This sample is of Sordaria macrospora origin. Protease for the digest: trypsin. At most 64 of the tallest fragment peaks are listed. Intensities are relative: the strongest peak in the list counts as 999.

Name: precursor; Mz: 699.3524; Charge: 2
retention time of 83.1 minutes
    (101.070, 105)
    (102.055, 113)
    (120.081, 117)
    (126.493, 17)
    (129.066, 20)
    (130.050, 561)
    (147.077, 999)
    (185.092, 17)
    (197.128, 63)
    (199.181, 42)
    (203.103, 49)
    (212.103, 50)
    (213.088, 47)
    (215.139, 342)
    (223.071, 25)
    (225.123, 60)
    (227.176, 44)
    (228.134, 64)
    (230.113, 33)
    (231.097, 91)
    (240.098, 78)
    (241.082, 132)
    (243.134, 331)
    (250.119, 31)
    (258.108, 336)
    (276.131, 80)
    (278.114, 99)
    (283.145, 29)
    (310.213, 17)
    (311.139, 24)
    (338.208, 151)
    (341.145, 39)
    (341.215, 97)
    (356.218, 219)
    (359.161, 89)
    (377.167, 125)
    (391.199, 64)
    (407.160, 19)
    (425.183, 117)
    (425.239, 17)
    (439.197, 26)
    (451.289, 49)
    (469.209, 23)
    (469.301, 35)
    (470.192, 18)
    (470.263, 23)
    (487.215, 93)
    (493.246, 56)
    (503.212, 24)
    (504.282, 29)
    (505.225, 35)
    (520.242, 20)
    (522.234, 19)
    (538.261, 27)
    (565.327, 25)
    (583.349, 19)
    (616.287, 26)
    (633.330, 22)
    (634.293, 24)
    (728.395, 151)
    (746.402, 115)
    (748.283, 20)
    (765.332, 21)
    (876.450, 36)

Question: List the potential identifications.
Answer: EILLNYFQTEQ 0.99

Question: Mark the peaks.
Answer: 101.070 is Q immonium; 102.055 is a(1); 120.081 is F immonium; 129.066 is y(1)-H2O; 130.050 is y(1)-NH3; 147.077 is y(1); 199.181 is internal IL-CO; 203.103 is internal TE-CO; 212.103 is internal QT-H2O; 213.088 is internal TE-H2O; 215.139 is a(2); 225.123 is b(2)-H2O; 227.176 is internal IL; 228.134 is internal LN; 230.113 is internal QT; 231.097 is internal TE; 243.134 is b(2); 250.119 is internal NY-CO; 258.108 is y(2)-H2O; 278.114 is internal NY; 283.145 is internal YF-CO; 311.139 is internal YF; 338.208 is b(3)-H2O; 341.215 is internal LLN; 356.218 is b(3); 377.167 is y(3); 391.199 is internal LNY; 425.183 is internal NYF; 439.197 is internal YFQ; 451.289 is b(4)-H2O; 469.301 is b(4); 487.215 is y(4)-H2O; 504.282 is internal LLNY; 505.225 is y(4); 583.349 is b(5); 728.395 is b(6)-H2O; 746.402 is b(6); 876.450 is b(7)-NH3

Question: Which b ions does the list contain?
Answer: b2, b3, b4, b5 and b6.

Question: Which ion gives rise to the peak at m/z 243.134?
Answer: m/z: 243.134 | Ion: b(2) | Description: the first 2 residues (EI), charge 1+

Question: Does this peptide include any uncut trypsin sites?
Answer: The peptide contains none.

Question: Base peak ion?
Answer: You are looking at y(1) at m/z 147.077, which corresponds to the last residue (Q), charge 1+.